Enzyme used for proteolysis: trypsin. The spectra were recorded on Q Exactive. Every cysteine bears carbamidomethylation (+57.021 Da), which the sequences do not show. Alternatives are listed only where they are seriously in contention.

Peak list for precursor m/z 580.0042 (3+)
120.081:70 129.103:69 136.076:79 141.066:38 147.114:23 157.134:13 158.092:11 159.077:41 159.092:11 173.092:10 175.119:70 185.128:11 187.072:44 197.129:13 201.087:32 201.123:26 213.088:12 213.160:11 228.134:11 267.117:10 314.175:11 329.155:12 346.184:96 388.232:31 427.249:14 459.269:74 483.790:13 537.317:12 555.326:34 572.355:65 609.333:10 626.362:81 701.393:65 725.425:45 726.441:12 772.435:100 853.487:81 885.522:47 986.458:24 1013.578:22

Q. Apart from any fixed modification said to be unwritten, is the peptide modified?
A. Negative.

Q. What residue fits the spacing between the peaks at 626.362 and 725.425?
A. For a gap of 99.063, the match is valine (V), with residue mass 99.068.

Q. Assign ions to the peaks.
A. 175.119 (y1), 346.184 (y3), 459.269 (y4), 572.355 (y5), 701.393 (y6), 772.435 (y7), 885.522 (y8), 1013.578 (y9), 555.326 (b6), 626.362 (b7), 725.425 (b8), 853.487 (b9), 427.249 (b9 2+), 483.790 (b10 2+), 158.092 (y1-NH3), 329.155 (y3-NH3), 537.317 (b6-H2O), 609.333 (b7-NH3), 157.134 (AL-CO internal), 173.092 (AE-CO internal), 185.128 (AL internal), 201.087 (AE internal), 228.134 (LN internal)

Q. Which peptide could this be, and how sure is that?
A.
1. KGAALNAVQIAELLGNR - very high

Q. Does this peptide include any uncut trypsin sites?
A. The number of missed sites is 1: after K1.

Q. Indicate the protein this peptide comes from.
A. Aspartate-semialdehyde dehydrogenase (asd, A1B5R5), residues 319 to 335.

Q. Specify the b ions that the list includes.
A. b6, b7, b8, b9 and b10.